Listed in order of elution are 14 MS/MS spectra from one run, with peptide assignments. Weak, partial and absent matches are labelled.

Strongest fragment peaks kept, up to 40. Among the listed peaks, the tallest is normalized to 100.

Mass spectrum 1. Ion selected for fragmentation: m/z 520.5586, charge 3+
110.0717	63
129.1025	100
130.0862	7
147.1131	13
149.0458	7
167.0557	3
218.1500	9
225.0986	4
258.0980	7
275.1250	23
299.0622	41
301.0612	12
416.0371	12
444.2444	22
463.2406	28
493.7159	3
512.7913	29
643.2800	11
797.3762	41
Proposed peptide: HHSPDHAHEYSDK
Confidence: 90%
Other candidates: none in contention
Mods: none; Intensity explained: 51%; Stretches of unproven order: S3-D5, H6-D12
Peak labels:
- 110.0717: H immonium
- 129.1025: y1-H2O
- 130.0862: y1-NH3
- 147.1131: y1
- 275.1250: b2
- 493.7159: y8^2+
- 643.2800: y11^2+

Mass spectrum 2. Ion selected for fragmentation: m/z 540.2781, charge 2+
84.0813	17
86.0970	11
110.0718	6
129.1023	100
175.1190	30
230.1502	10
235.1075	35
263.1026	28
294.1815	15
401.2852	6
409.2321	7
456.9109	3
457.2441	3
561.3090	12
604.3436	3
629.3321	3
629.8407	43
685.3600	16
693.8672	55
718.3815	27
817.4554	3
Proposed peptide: DFVNSVKDR
Confidence: 99%
Other candidates: none in contention
Mods: none; Intensity explained: 35%; Stretches of unproven order: D1-F2, S5-D8
Peak labels:
- 84.0813: K-NH3 immonium
- 175.1190: y1
- 235.1075: a2
- 263.1026: b2
- 409.2321: y7^2+
- 604.3436: y5
- 718.3815: y6
- 817.4554: y7

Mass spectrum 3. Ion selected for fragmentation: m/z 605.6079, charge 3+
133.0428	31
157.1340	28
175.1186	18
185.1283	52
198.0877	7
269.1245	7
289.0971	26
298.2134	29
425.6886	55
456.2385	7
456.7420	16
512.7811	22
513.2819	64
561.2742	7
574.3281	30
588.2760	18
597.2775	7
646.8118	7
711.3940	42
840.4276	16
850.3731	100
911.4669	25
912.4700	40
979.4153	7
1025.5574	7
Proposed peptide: GAC(cam)AYVTLEPC(cam)SHHGR
Confidence: 90%
Other candidates: none in contention
Mods: carbamidomethylation on C3 and carbamidomethylation on C11; Intensity explained: 40%; Stretches of unproven order: G1-C3, A4-Y5, T7-L8, P10-G15
Peak labels:
- 133.0428: C(cam) immonium
- 175.1186: y1
- 289.0971: b3
- 425.6886: y7^2+
- 588.2760: y10-H2O^2+
- 597.2775: y10^2+
- 646.8118: y11^2+
- 850.3731: y7
- 979.4153: y8

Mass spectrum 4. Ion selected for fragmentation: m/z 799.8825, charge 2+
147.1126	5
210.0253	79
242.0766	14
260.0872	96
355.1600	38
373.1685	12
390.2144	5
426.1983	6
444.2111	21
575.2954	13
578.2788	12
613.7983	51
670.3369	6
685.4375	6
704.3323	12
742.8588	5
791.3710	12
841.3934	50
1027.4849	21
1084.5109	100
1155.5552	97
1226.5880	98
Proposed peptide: DGSIAAGSVHEGQGWK
Confidence: 99%
Other candidates: none in contention
Mods: none; Intensity explained: 88%; Stretches of unproven order: D1-S3, S8-V9, G12-Q13, G14-W15
Peak labels:
- 147.1126: y1
- 242.0766: b3-H2O
- 260.0872: b3
- 355.1600: b4-H2O
- 373.1685: b4
- 390.2144: y3
- 426.1983: b5-H2O
- 444.2111: b5
- 575.2954: y5
- 578.2788: y11^2+
- 613.7983: y12^2+
- 670.3369: y13^2+
- 704.3323: y6
- 791.3710: parent-NH3^2+
- 841.3934: y7
- 1027.4849: y9
- 1084.5109: y10
- 1155.5552: y11
- 1226.5880: y12

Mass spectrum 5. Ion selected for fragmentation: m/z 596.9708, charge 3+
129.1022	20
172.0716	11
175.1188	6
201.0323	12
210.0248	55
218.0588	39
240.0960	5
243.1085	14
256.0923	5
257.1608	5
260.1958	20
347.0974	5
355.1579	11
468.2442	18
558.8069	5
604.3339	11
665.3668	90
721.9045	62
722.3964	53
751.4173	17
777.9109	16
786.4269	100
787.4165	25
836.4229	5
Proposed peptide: GC(cam)ELNVRDQIEATRK
Confidence: 90%
Other candidates: none in contention
Mods: carbamidomethylation on C2; Intensity explained: 57%; Stretches of unproven order: G1-C2, N5-V6, R7-I10, E11-K15
Peak labels:
- 129.1022: y1-H2O
- 218.0588: b2
- 347.0974: b3
- 558.8069: y9^2+
- 604.3339: y5
- 665.3668: y11^2+
- 721.9045: y12^2+
- 777.9109: y13-NH3^2+
- 786.4269: y13^2+

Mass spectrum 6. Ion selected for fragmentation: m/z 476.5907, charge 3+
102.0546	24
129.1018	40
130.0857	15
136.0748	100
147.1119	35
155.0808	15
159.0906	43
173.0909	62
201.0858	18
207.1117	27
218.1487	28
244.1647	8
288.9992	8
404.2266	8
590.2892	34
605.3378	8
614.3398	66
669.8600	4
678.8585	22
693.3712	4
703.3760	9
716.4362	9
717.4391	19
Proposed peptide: AEGRLPTLDAWAK
Confidence: 99%
Other candidates: none in contention
Mods: none; Intensity explained: 69%; Stretches of unproven order: G3-T7, D9-A10
Peak labels:
- 102.0546: E immonium
- 129.1018: y1-H2O
- 130.0857: y1-NH3
- 147.1119: y1
- 159.0906: W immonium
- 173.0909: a2
- 201.0858: b2
- 218.1487: y2
- 404.2266: y3
- 590.2892: y5
- 605.3378: y11-H2O^2+
- 614.3398: y11^2+
- 669.8600: y12-H2O^2+
- 678.8585: y12^2+
- 703.3760: y6

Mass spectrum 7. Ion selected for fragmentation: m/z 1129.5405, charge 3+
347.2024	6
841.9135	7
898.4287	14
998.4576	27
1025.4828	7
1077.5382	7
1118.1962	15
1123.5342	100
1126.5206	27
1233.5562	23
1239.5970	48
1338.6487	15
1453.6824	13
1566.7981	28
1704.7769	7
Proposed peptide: QLDQSNERFDVGLSDKTDVLQSQASYDTAR
Confidence: 90%
Other candidates: none in contention
Mods: none; Intensity explained: 81%; Stretches of unproven order: Q1-D10, V11-D15, K16-T17, S22-D27, T28-R30
Peak labels:
- 347.2024: y3
- 841.9135: y15^2+
- 998.4576: y9
- 1077.5382: y20^2+
- 1123.5342: parent-H2O^3+
- 1126.5206: y10
- 1233.5562: b10
- 1239.5970: y11
- 1338.6487: y12
- 1453.6824: y13
- 1704.7769: b15

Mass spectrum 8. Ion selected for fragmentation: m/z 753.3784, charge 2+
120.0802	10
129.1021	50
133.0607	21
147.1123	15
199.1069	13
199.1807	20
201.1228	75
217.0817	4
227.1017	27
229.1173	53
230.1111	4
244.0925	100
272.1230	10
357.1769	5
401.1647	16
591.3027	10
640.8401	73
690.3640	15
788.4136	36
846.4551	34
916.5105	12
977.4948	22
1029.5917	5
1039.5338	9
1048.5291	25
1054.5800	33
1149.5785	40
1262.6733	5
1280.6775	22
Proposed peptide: DQLTAMGVVLEDSK
Confidence: 50%
Other candidates: DQITAMGVVLEDSK (50%)
Peak labels (best match):
- 129.1021: y1-H2O
- 147.1123: y1
- 244.0925: b2
- 357.1769: b3
- 591.3027: y5
- 690.3640: y6
- 846.4551: y8
- 977.4948: y9
- 1048.5291: y10
- 1149.5785: y11
- 1262.6733: y12

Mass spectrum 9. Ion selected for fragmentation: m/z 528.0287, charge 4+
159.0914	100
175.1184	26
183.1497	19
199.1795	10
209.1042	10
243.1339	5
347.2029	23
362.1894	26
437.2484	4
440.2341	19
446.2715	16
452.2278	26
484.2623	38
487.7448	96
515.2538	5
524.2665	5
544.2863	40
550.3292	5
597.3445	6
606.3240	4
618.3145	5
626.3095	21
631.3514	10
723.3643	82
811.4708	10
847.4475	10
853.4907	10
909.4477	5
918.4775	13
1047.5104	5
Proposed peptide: HALFHPAEALIWPWHQR
Confidence: 95%
Other candidates: none in contention
Mods: none; Intensity explained: 70%; Stretches of unproven order: H1-A2, L3-H5, P6-E8, H15-Q16
Peak labels:
- 159.0914: W immonium
- 175.1184: y1
- 209.1042: b2
- 362.1894: y5^2+
- 440.2341: y3
- 452.2278: b8^2+
- 487.7448: b9^2+
- 544.2863: b10^2+
- 606.3240: b5
- 626.3095: y4
- 723.3643: y5
- 909.4477: y6
Likely also present: LLTHLQFPLEASYLHATR, 4+, precursor 528.29. Ions: y3 347.2029, y4 484.2623, y5 597.3445, b7 853.4907, y8 918.4775

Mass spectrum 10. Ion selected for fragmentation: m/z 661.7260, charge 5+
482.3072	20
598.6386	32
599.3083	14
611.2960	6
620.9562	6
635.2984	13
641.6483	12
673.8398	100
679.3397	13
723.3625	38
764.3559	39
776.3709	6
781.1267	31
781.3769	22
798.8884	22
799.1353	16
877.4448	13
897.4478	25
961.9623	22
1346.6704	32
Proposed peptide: IAWKHDVQC(cam)MIEGPGHVPMQLIKENMDK
Confidence: 90%
Other candidates: none in contention
Mods: carbamidomethylation on C9; Intensity explained: 72%; Stretches of unproven order: I1-Q8, C9-M10, G13-H16, P18-L21, K23-K28
Peak labels:
- 598.6386: y16^3+
- 635.2984: b10^2+
- 641.6483: y17^3+
- 673.8398: y11^2+
- 679.3397: y18^3+
- 723.3625: y12^2+
- 764.3559: y6
- 776.3709: y20^3+
- 877.4448: y7
- 897.4478: y16^2+
- 961.9623: y17^2+
- 1346.6704: y11

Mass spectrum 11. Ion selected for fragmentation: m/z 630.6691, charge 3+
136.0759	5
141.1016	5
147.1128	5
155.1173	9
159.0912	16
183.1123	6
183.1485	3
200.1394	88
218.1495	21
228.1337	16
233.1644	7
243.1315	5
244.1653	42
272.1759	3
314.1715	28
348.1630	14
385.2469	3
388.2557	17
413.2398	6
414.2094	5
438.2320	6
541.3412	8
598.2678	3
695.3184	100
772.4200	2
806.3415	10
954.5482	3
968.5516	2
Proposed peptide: NIWLKLDALQPC(cam)GSFK
Confidence: 90%
Other candidates: none in contention
Mods: carbamidomethylation on C12; Intensity explained: 62%; Stretches of unproven order: N1-I2, L4-A8, L9-Q10, G13-F15
Peak labels:
- 147.1128: y1
- 159.0912: W immonium
- 200.1394: a2
- 228.1337: b2
- 348.1630: y6^2+
- 413.2398: internal LDAL
- 414.2094: b3
- 438.2320: y4
- 598.2678: y5
- 695.3184: y6
- 806.3415: y7-NH3
- 954.5482: b8

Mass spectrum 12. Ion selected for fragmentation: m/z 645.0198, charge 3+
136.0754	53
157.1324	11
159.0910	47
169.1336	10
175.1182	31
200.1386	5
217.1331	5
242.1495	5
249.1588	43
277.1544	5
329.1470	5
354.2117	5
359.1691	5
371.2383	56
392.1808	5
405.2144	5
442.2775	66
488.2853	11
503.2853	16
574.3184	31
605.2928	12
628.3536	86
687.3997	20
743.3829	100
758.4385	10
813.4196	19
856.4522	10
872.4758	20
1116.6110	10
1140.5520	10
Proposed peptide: IAGYIVAEPFNALAENLK
Confidence: 90%
Other candidates: none in contention
Mods: none; Intensity explained: 26%; Stretches of unproven order: I1-G3, I5-E8, P9-F10, E15-K18
Peak labels:
- 136.0754: Y immonium
- 157.1324: a2
- 242.1495: b3
- 359.1691: internal PFN
- 405.2144: b4
- 503.2853: y4
- 574.3184: y5
- 687.3997: y6
- 758.4385: y7
- 872.4758: y8
- 1116.6110: y10
Likely also present: YIDVNLEETLDWAPVR, 3+, precursor 644.99. Ions: y1 175.1182, b2 277.1544, y3 371.2383, b3 392.1808, y4 442.2775, b5 605.2928, y5 628.3536, y6 743.3829

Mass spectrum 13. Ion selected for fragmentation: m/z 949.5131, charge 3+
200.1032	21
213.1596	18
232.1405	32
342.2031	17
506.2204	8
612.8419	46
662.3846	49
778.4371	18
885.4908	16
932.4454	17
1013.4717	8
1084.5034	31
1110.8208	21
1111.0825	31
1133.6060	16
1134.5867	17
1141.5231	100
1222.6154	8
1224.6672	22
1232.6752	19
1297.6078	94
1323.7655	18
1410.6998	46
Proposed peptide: VIEASSGKLPLEVLLGVGAESEAHIDGR
Confidence: 90%
Other candidates: none in contention
Mods: none; Intensity explained: 74%; Stretches of unproven order: V1-I2, A4-L9, P10-E12, G16-V17, E20-D26, G27-R28
Peak labels:
- 213.1596: b2
- 232.1405: y2
- 342.2031: b3
- 612.8419: b12^2+
- 662.3846: b13^2+
- 885.4908: b9
- 1013.4717: y9
- 1084.5034: y10
- 1141.5231: y11
- 1224.6672: b12
- 1297.6078: y13
- 1323.7655: b13
- 1410.6998: y14

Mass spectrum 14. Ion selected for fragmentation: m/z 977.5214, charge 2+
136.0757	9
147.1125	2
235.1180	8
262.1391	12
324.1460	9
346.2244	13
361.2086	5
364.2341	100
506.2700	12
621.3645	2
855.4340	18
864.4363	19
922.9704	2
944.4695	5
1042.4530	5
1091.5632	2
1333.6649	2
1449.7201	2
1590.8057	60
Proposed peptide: LLHPMDEIAAIEFLVDK
Confidence: 90%
Other candidates: none in contention
Mods: none; Intensity explained: 84%; Stretches of unproven order: P4-A10, I11-E12, F13-L14
Peak labels:
- 147.1125: y1
- 235.1180: internal HP
- 262.1391: y2
- 346.2244: b3-H2O
- 361.2086: y3
- 364.2341: b3
- 621.3645: y5
- 855.4340: y15-H2O^2+
- 864.4363: y15^2+
- 1091.5632: b10
- 1590.8057: y14

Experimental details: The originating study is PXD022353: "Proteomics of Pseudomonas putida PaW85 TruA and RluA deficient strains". Sample from Pseudomonas putida KT2440. Conditions of this sample: strain: PaW85 (KT2440 isogenic); material: whole cells; genotype: wild type; medium: M9 glucose + casamino acids; time: mid-log phase. Proteolysis: trypsin. The data come from LTQ Orbitrap XL.